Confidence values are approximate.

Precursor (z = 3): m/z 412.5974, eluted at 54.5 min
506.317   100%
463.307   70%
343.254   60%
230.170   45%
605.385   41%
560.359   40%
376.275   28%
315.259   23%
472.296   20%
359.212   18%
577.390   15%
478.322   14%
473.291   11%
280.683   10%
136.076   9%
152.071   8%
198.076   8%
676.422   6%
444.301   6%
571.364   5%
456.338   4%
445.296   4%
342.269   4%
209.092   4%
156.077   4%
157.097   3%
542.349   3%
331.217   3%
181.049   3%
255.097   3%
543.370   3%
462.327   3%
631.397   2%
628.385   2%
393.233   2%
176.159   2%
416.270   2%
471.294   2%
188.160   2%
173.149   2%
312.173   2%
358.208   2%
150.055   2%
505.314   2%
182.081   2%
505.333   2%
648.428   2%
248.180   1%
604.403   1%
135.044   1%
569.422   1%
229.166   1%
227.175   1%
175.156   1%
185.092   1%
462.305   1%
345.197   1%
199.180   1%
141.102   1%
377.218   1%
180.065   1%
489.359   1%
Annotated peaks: y1 +K(+229.16) (376.275) | y2 +S (463.307) | y3 +P (560.359) | y3^2+ (280.683) | y4 +A (631.397) | b1 +(+229.16)-I (343.254) | b2 +Y (506.317) | b3 +V (605.385) | b4 +A (676.422) | y2-18 (445.296) | y3-18 (542.349) | a1 (315.259) | a2 (478.322) | a3 (577.390) | a4 (648.428) | int. PS-28 (157.097) | int. PS (185.092) | imm(Y) (136.076) | tag ion (230.170)
Peptide matches:
1. (+229.16)-IYVAPSK(+229.16): confident
PTMs: a TMT 6/10/11-plex tag on the N-terminus and a TMT 6/10/11-plex tag on K7 | Chemical formula: C53[13C]8H100N10[15N]2O14 | Error: +1.0 ppm | Organism: Drosophila melanogaster | Measured neutral mass: 1234.770 Da

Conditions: The analysed material came from Drosophila melanogaster. The sample: run type: fraction series; strain: w1118; material: thorax (skeletal muscle), male; mixed conditions: age 1 week and 8 weeks; fraction: 9. The proteins were cleaved with trypsin. The peptide ions were fragmented by HCD; the mass spectrometer was Orbitrap Fusion.